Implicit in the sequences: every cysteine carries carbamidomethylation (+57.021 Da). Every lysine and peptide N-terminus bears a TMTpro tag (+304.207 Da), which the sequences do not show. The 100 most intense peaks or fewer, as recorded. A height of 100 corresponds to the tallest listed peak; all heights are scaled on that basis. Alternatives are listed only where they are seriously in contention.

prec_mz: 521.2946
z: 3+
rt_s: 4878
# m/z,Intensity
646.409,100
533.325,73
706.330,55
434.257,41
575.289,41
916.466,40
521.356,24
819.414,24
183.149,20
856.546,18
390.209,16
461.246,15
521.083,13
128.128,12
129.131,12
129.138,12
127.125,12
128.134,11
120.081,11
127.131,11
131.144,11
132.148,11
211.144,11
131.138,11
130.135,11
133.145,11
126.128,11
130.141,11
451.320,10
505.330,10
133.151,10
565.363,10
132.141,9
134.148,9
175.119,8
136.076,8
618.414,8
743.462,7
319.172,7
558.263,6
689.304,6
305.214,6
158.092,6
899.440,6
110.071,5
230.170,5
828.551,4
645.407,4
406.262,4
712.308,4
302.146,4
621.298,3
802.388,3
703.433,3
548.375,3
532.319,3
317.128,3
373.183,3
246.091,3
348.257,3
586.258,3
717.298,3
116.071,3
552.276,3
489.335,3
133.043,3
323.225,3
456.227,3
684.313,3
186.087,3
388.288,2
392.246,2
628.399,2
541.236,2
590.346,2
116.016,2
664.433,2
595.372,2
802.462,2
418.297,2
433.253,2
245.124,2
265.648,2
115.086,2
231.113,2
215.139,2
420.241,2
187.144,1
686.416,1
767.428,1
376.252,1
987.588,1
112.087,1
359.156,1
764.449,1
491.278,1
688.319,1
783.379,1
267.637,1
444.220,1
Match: EVLPLMNAAGSR (0.99)
PTMs: only the fixed ones
Elemental formula: C61[13C]7H117N17[15N]2O20S
Theoretical neutral mass: 1560.8619 Da
Precursor error: +0.1 ppm
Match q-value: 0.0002
Observed mass: 1560.862 Da
Peaks accounted for: 112.087 (imm. R-NH3), 126.128 (tag reporter), 127.125 (tag reporter), 127.131 (tag reporter), 128.128 (tag reporter), 128.134 (tag reporter), 129.131 (tag reporter), 129.138 (tag reporter), 130.135 (tag reporter), 130.141 (tag reporter), 131.138 (tag reporter), 131.144 (tag reporter), 132.141 (tag reporter), 132.148 (tag reporter), 133.145 (tag reporter), 133.151 (tag reporter), 134.148 (tag reporter), 158.092 (y(1)-NH3+), 175.119 (y(1)+), 183.149 (LP-CO internal), 186.087 (NA internal), 211.144 (LP internal), 245.124 (y(2)-NH3+), 246.091 (MN internal), 302.146 (y(3)-NH3+), 305.214 (cleaved tag), 317.128 (MNA internal), 319.172 (y(3)+), 373.183 (y(4)-NH3+), 390.209 (y(4)+), 406.262 (a(1)+), 434.257 (b(1)+), 444.220 (y(5)-NH3+), 456.227 (PLMN internal), 461.246 (y(5)+), 505.330 (a(2)+), 533.325 (b(2)+), 558.263 (y(6)-NH3+), 575.289 (y(6)+), 618.414 (a(3)+), 628.399 (b(3)-H2O+), 646.409 (b(3)+), 688.319 (y(7)-H2O+), 689.304 (y(7)-NH3+), 706.330 (y(7)+), 743.462 (b(4)+), 802.388 (y(8)-NH3+), 819.414 (y(8)+), 828.551 (a(5)+), 856.546 (b(5)+), 899.440 (y(9)-NH3+), 916.466 (y(9)+), 987.588 (b(6)+)

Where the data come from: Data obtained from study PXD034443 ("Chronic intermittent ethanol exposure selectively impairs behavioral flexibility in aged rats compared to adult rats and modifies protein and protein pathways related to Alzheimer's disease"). Sample origin: Rattus norvegicus. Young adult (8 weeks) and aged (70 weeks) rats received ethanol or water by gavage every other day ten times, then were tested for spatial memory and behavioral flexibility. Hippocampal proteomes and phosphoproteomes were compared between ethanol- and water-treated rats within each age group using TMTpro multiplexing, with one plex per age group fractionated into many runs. Sample details: material: hippocampus; time: young adult (8 weeks old at start); tmt mix: ethanol gavage and water gavage rats; fraction: 8. The enzyme used for digestion was trypsin. Data acquired on Q Exactive HF.